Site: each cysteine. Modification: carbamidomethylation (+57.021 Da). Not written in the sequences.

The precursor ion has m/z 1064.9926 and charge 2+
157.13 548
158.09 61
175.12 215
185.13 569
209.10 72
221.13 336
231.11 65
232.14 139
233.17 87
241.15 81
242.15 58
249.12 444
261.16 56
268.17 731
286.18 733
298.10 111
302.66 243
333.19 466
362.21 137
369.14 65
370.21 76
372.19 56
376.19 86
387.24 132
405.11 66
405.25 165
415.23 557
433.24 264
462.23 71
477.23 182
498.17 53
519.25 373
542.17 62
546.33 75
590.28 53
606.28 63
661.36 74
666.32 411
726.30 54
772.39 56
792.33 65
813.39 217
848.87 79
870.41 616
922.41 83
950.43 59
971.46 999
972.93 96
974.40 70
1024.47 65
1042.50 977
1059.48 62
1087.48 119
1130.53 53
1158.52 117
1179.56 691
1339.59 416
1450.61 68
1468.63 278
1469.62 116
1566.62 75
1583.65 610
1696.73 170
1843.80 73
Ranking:
  AITFIDECHATGFFGETGR 0.99
Modifications: only the fixed ones; Calculated mass: 2127.9684 Da; Mass error: +1.1 ppm; Explained intensity: 93%; Bonds covered: 17 of 18; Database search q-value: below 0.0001; From protein: 2 amino 3 ketobutyrate coenzyme A ligase (EmuJ_000107200, A0A087VY86); Species: Echinococcus multilocularis; Observed mass: 2127.971 Da
Fragment ions:
157.13 548 a2
158.09 61 y1-NH3
175.12 215 y1
185.13 569 b2
209.10 72 int. HA
221.13 336 int. TF-CO
231.11 65 int. TF-H2O
232.14 139 y2
233.17 87 int. FI-CO
241.15 81 unassigned
242.15 58 unassigned
249.12 444 int. TF
261.16 56 int. FI
268.17 731 b3-H2O
286.18 733 b3
298.10 111 int. CH
302.66 243 unassigned
333.19 466 y3
362.21 137 int. ITF
369.14 65 int. CHA
370.21 76 unassigned
372.19 56 unassigned
376.19 86 int. FID
387.24 132 unassigned
405.11 66 int. DEC
405.25 165 a4
415.23 557 b4-H2O
433.24 264 b4
462.23 71 y4
477.23 182 int. TFID
498.17 53 int. ECHA
519.25 373 y5
542.17 62 int. DECH
546.33 75 b5
590.28 53 y11²⁺
606.28 63 unassigned
661.36 74 b6
666.32 411 y6
726.30 54 unassigned
772.39 56 b7-H2O
792.33 65 y14²⁺
813.39 217 y7
848.87 79 y15²⁺
870.41 616 y8
922.41 83 y16²⁺
950.43 59 b8
971.46 999 y9
972.93 96 y17²⁺
974.40 70 unassigned
1024.47 65 y10-H2O
1042.50 977 y10
1059.48 62 unassigned
1087.48 119 b9
1130.53 53 a10
1158.52 117 b10
1179.56 691 y11
1339.59 416 y12
1450.61 68 y13-H2O
1468.63 278 y13
1469.62 116 unassigned
1566.62 75 y14-NH3
1583.65 610 y14
1696.73 170 y15
1843.80 73 y16

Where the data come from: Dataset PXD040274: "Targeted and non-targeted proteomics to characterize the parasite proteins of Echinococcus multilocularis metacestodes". organism=Echinococcus multilocularis. Sample conditions: material: metacestode vesicle tissue; method: nanoLC C18, Q Exactive, data-dependent label-free. Enzyme: trypsin. Fragmentation | HCD.